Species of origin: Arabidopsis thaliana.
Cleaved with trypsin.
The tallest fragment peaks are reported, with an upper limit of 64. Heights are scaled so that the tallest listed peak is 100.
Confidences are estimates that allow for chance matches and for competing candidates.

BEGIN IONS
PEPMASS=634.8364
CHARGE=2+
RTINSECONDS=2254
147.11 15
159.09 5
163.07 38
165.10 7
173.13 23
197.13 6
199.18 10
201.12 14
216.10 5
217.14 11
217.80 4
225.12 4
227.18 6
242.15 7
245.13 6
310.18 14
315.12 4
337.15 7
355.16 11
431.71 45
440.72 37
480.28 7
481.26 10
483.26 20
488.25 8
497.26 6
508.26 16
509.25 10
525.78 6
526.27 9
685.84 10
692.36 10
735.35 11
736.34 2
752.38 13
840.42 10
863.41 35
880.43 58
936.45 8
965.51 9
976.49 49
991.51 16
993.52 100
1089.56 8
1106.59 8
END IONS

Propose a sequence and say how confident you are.
1. QLFHPEQLISG | very strong

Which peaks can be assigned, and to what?
163.07 (y2) | 173.13 (internal-IS-CO) | 199.18 (internal-LI-CO) | 201.12 (internal-IS) | 225.12 (b2-NH3) | 227.18 (internal-LI) | 242.15 (b2) | 337.15 (internal-PEQ-H2O) | 355.16 (internal-PEQ) | 431.71 (b7-H2O^2+) | 440.72 (b7^2+) | 488.25 (b8-H2O^2+) | 497.26 (b8^2+) | 508.26 (b4-H2O) | 509.25 (b4-NH3) | 526.27 (b4) | 735.35 (b6-NH3) | 752.38 (b6) | 863.41 (b7-NH3) | 880.43 (b7) | 976.49 (b8-NH3) | 993.52 (b8) | 1089.56 (b9-NH3) | 1106.59 (b9)